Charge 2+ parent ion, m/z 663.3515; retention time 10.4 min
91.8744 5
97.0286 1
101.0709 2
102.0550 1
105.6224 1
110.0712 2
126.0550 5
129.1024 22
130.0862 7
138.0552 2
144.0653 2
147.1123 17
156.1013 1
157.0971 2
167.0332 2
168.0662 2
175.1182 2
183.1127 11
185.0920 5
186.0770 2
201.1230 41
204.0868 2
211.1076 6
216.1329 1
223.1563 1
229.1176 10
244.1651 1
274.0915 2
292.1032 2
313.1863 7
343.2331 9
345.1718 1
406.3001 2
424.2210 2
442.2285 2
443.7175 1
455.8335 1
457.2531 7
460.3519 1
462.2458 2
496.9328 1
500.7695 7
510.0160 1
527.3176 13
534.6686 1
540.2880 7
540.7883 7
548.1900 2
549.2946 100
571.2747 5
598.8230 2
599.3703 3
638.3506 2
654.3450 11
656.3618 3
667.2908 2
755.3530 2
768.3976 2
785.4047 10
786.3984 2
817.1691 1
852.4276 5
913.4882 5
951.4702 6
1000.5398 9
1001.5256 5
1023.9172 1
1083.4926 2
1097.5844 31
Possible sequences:
1. EVPSKEEPSPVK: near certain
Elemental formula: C58H96N14O21
Precursor mass error: +0.8 ppm
Bond coverage: 9 of 11
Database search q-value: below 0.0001
Protein: Microtubule-associated protein 1B (MAP1B, P46821)
Residues: 606-617
Species: Homo sapiens
Neutral mass: 1324.688 Da
Fragment assignments: [(102.0550, "a1"), (129.1024, "y1-H2O"), (130.0862, "y1-NH3"), (147.1123, "y1"), (157.0971, "PS-CO internal"), (185.0920, "PS internal"), (201.1230, "a2"), (211.1076, "b2-H2O"), (216.1329, "SK internal"), (229.1176, "b2"), (313.1863, "PSK internal"), (343.2331, "y3"), (442.2285, "PSKE internal"), (457.2531, "y8 2+"), (500.7695, "y9 2+"), (527.3176, "y5"), (540.2880, "y10-H2O 2+"), (540.7883, "y10-NH3 2+"), (549.2946, "y10 2+"), (571.2747, "PSKEE internal"), (598.8230, "y11 2+"), (638.3506, "y6-H2O"), (654.3450, "prec-H2O 2+"), (656.3618, "y6"), (785.4047, "y7"), (913.4882, "y8"), (1000.5398, "y9"), (1097.5844, "y10")]

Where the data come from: The biological source of the sample is Homo sapiens. The digest was prepared with trypsin. Note that the data were acquired on Q Exactive HF with HCD fragmentation.